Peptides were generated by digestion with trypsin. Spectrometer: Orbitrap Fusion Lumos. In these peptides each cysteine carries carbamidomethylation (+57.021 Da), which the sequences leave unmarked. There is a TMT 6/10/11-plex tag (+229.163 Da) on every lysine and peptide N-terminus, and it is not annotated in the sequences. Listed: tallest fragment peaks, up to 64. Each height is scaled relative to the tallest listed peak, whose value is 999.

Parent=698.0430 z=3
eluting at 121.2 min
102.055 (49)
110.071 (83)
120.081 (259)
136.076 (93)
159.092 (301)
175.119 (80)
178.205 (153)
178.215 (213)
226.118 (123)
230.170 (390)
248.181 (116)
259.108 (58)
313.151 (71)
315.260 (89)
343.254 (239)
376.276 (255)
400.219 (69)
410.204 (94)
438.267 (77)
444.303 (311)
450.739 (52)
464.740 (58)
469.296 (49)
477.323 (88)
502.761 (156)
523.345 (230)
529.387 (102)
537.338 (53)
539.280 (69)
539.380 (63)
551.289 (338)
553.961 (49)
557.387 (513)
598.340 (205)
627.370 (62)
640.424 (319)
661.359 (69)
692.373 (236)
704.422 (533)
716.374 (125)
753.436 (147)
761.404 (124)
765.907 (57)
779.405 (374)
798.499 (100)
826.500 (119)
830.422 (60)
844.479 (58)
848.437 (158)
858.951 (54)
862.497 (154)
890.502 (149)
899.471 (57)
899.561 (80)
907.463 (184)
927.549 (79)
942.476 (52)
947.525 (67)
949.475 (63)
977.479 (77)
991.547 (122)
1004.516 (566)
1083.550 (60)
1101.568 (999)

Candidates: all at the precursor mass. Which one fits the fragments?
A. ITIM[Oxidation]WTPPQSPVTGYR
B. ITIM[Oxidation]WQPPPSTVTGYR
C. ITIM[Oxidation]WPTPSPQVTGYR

Selected: A, ITIM[Oxidation]WTPPQSPVTGYR.

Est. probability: 0.99
Peak annotations:
* 136.08 = immonium Y
* 159.09 = immonium W
* 175.12 = y1
* 226.12 = internal PQ
* 230.17 = cleaved tag
* 313.15 = internal PQS
* 315.26 = a1
* 343.25 = b1
* 410.20 = internal PPQS
* 444.30 = b2
* 502.76 = y9^2+
* 529.39 = a3
* 539.38 = b3-H2O
* 551.29 = y10^2+
* 557.39 = b3
* 640.42 = b4-CH4SO
* 692.37 = y6
* 704.42 = b4
* 779.41 = y7
* 826.50 = b5-CH4SO
* 890.50 = b5
* 907.46 = y8
* 927.55 = b6-CH4SO
* 991.55 = b6
* 1004.52 = y9
* 1083.55 = y10-H2O
* 1101.57 = y10